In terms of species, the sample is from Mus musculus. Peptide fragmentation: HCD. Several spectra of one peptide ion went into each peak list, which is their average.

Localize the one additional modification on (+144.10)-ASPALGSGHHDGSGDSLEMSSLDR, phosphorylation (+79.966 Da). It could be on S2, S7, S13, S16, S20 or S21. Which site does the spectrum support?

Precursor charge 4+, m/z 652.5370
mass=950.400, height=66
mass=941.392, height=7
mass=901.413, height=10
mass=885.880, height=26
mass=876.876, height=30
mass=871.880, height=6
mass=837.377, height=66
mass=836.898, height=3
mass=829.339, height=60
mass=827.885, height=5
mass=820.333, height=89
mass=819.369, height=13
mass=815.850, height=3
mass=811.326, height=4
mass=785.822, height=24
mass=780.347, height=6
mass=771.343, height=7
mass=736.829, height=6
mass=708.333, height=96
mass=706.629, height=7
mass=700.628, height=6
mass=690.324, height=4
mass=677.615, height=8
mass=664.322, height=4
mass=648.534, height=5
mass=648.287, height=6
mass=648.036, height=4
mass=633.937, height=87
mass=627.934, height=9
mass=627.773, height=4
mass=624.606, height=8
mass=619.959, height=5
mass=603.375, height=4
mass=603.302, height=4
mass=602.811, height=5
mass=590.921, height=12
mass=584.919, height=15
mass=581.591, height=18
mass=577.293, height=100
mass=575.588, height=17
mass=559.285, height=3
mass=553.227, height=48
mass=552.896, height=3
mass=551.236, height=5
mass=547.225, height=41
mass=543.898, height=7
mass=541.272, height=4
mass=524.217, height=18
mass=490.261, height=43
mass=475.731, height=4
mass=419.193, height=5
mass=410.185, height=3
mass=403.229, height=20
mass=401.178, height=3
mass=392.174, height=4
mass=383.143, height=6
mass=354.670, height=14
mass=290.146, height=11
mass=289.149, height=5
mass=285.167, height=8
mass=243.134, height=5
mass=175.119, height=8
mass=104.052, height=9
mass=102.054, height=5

The answer is S2, corresponding to (+144.10)-AS(+79.97)PALGSGHHDGSGDSLEMSSLDR. Take b2 at 383.143, b4 at 551.236 and b5 at 664.322: this evidence fits S2 and not S7. Compatible with b2 at 383.143, y16^3 at 581.591 and y16^2 at 871.880: S2. Not compatible: S13. Placement on S2 fits b15^3 at 524.217, y16^3 at 581.591 and b15^2 at 785.822; placement on S16 does not.

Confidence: almost certain, 99%
Explained peaks:
102.054: E immonium
104.052: M immonium
175.119: y1
243.134: internal LE
285.167: b2-H3PO4
289.149: y5^2
290.146: y2
354.670: y6^2
383.143: b2
403.229: y3
410.185: y7-H2O^2
419.193: y7^2
475.731: y8^2
490.261: y4
524.217: b15^3
551.236: b4
553.227: b16^3
559.285: y5-H2O
577.293: y5
581.591: y16^3
590.921: b17^3
627.773: b11^2
633.937: b18^3
648.036: p-H2O^4
648.287: p-NH3^4
648.534: p-NH3^4 isotope
664.322: b5
677.615: b19^3
690.324: y6-H2O
706.629: b20^3
708.333: y6
736.829: b15-H3PO4^2
780.347: b16-H3PO4^2
785.822: b15^2
819.369: y7-H2O
829.339: b16^2
836.898: b17-H3PO4^2
837.377: y7
871.880: y16^2
876.876: b17-H2O^2
885.880: b17^2
901.413: b18-H3PO4^2
941.392: b18-H2O^2
950.400: b18^2